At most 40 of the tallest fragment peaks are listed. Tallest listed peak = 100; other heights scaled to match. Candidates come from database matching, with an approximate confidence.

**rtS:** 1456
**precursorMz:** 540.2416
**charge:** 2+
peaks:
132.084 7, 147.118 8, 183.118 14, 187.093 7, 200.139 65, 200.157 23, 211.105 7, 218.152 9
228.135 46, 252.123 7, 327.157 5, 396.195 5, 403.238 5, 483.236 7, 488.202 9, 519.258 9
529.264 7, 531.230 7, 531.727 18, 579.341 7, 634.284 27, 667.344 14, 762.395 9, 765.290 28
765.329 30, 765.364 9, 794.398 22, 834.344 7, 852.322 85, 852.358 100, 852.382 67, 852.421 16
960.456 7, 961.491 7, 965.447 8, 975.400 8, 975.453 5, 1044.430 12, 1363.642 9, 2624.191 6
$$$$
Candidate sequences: {"NLSMDDWAK": 0.99}
Modified residues: none
Elemental formula: C46H70N12O16S
Monoisotopic mass: 1078.4753 Da
Error: -6.2 ppm
Explained intensity: 44%
Order not fixed by the main ion series: D6-W7, A8-K9
Assigned peaks: a(2) = 200.139, b(2)-NH3 = 211.105, y(2) = 218.152, b(2) = 228.135, y(4) = 519.258, prec-NH3^2 = 531.727, y(5) = 634.284, y(6) = 765.329, y(7)-H2O = 834.344, y(7) = 852.358, y(8) = 965.447

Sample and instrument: Origin (species): Opisthorchis viverrini. Sample details: material: extracellular vesicles pelleting at 15,000 g (microvesicles); extract: EV cargo (luminal) proteins. Digestion was done with trypsin. Analysis was carried out on TripleTOF 6600.